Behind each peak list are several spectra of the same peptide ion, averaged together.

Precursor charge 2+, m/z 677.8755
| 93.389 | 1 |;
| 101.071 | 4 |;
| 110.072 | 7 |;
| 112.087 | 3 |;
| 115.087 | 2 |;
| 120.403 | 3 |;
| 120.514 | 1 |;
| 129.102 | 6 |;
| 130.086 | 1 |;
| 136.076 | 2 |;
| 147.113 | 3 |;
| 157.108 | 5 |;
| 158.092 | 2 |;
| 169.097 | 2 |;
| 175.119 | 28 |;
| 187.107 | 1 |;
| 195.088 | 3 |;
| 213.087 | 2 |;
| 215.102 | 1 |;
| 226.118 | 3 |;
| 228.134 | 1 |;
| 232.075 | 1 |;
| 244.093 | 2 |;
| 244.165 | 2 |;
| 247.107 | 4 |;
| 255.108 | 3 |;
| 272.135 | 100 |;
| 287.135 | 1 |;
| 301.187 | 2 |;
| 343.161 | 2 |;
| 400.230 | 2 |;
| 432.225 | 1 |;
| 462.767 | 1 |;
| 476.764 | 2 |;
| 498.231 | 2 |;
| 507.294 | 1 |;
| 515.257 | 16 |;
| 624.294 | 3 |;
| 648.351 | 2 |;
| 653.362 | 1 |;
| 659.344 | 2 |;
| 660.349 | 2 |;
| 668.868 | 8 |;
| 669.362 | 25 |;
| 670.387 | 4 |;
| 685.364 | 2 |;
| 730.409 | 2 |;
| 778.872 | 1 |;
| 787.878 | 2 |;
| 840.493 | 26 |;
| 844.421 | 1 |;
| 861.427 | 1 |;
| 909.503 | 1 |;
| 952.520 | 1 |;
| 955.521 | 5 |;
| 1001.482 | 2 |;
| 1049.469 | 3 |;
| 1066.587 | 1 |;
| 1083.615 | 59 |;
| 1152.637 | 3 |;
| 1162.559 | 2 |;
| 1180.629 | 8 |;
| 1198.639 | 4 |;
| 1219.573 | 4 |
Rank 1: RN[Deamidated]KDGIPAVVER
Match probability: 99%
Lower-ranked matches: none in contention
Modifications: deamidation on N2
Molecular formula: C57H99N19O19
Monoisotopic mass: 1353.7365 Da
Taxon: Escherichia coli
Peak assignments:
- immonium R-NH3, 112.09
- y1-H2O, 157.11
- y1-NH3, 158.09
- internal PA, 169.10
- y1, 175.12
- b2-NH3, 255.11
- b2, 272.14
- y2-NH3, 287.14
- b3, 400.23
- b9++, 476.76
- b4-NH3, 498.23
- b4, 515.26
- y6-NH3, 653.36
- precursor-H2O++, 668.87
- precursor-NH3++, 669.36
- y6, 670.39
- b6, 685.36
- y8, 840.49
- b9, 952.52
- y9, 955.52
- y10-NH3, 1066.59
- y10, 1083.62
- a11, 1152.64
- b11, 1180.63
- y11, 1198.64

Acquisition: The sample analysed here came from Escherichia coli. Fragmented using HCD.